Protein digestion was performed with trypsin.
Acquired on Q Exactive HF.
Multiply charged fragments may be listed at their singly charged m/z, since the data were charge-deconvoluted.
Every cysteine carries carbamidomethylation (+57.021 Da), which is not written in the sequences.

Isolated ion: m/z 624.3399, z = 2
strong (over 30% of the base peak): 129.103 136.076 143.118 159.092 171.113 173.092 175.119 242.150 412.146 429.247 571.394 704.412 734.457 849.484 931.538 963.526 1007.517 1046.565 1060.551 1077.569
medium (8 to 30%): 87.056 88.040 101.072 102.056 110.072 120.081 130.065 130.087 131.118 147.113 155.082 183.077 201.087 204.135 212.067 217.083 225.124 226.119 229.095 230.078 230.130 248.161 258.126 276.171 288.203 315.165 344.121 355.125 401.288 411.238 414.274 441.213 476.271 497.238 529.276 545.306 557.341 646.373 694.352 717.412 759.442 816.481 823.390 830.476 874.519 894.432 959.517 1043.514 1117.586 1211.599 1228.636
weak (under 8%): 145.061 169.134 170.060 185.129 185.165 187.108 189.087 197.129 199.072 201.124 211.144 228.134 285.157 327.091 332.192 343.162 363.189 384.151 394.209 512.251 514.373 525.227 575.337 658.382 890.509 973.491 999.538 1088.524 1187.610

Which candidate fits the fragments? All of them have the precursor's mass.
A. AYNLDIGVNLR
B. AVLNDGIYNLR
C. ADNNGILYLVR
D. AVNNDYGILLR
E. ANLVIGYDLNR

D: AVNNDYGILLR. The number of matched b and y ions is 2 for A, 4 for B, 1 for C, 11 for D and 2 for E.

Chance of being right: 0.99
Peak identities:
143.12: a2
734.46: y6
571.39: y5
1077.57: y9
175.12: y1
171.11: b2
1060.55: y9-NH3
849.48: y7
963.53: y8
136.08: immonium Y
401.29: y3
288.20: y2
87.06: immonium N
88.04: immonium D
344.12: int. NND
514.37: y4
285.16: b3